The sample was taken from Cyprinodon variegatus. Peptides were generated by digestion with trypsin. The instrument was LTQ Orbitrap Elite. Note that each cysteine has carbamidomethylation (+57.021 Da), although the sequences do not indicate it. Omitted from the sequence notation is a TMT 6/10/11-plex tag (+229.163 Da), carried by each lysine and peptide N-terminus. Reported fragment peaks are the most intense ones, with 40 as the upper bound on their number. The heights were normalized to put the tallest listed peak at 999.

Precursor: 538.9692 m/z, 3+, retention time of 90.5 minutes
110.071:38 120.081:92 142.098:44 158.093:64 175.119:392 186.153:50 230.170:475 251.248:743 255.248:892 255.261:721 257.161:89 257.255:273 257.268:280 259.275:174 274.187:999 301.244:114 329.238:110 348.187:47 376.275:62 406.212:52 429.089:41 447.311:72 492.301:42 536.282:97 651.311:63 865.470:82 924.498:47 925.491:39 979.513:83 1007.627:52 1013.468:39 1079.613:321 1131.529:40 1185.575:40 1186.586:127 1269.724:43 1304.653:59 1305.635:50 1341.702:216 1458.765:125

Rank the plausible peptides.
VYKDDFDVR, probability 99%

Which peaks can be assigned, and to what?
274.187 y2 | 230.170 whole tag | 175.119 y1 | 1079.613 b5 | 1341.702 b7 | 301.244 a1 | 329.238 b1 | 536.282 y4 | 120.081 immonium F | 257.161 y2-NH3 | 158.093 y1-NH3 | 651.311 y5 | 492.301 b2

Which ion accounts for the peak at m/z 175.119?
m/z 175.119 is identified as y1, representing the last residue (R), charge 1+.

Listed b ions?
b1, b2, b5 and b7.